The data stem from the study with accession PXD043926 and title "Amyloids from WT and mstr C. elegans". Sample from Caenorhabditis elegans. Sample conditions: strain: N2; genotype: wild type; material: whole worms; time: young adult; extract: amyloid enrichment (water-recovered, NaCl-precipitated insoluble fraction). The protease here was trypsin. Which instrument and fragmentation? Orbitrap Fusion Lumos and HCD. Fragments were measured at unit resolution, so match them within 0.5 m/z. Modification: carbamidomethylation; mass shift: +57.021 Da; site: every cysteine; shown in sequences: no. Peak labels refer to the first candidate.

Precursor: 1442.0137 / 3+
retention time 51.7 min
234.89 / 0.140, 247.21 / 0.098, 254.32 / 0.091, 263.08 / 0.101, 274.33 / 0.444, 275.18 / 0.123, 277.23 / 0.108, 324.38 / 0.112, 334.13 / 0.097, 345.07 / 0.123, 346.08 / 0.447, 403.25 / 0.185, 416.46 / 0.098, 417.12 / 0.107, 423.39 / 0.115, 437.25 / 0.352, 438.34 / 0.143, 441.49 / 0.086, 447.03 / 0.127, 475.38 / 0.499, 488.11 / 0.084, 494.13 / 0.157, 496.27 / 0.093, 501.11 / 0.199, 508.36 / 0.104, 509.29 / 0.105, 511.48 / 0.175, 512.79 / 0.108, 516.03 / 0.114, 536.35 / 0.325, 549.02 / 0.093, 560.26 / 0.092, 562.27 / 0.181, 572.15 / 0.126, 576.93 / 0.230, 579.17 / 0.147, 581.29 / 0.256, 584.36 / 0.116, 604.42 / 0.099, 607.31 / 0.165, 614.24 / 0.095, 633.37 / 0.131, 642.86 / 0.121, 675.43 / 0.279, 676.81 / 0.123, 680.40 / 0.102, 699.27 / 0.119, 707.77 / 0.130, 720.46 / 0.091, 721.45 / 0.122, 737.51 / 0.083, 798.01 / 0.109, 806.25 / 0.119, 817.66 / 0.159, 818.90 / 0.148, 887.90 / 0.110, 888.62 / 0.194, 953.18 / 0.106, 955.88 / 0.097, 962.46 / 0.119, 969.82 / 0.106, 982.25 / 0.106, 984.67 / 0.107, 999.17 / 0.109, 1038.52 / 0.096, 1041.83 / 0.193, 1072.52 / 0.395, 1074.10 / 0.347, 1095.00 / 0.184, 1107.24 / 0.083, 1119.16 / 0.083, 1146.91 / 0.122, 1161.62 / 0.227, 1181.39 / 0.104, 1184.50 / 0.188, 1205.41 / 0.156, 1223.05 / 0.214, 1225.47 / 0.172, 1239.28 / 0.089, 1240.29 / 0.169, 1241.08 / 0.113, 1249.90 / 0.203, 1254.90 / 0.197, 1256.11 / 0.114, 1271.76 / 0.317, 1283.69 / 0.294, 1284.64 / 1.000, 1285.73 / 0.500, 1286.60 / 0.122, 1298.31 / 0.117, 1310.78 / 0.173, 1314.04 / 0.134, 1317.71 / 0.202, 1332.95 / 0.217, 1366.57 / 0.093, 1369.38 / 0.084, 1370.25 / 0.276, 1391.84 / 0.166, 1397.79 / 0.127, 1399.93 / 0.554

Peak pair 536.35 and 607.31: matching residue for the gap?
The gap is 70.96, which matches alanine (A), residue mass 71.04.

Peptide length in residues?
Length: 39 residues.

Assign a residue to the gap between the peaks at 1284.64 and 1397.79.
The residue mass of leucine or isoleucine (L/I) is 113.08, which matches the gap of 113.15.

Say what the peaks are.
y4 (475.38), y6 (675.43), y10 (1072.52), y12 (1284.64), y13 (1397.79), y19++ (1074.10), y24++ (1283.69), b2 (274.33), b3 (437.25), b4 (536.35), b5 (607.31), b6 (720.46), b25++ (1399.93), y9++ or a4 (508.36), b3 13C (438.34), y12 13C (1285.73)

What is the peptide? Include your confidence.
LCYVALDFEQEM[Oxidation]ATAASSSSLEKSYELPDGQVITVGNER
Match confidence: 0.99

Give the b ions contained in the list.
b2, b3, b4, b5, b6 and b25.

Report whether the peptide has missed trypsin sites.
Yes; the enzyme missed 1, after K23.

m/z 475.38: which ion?
You are looking at y4 at m/z 475.38, which corresponds to the last 4 residues (GNER), charge 1+.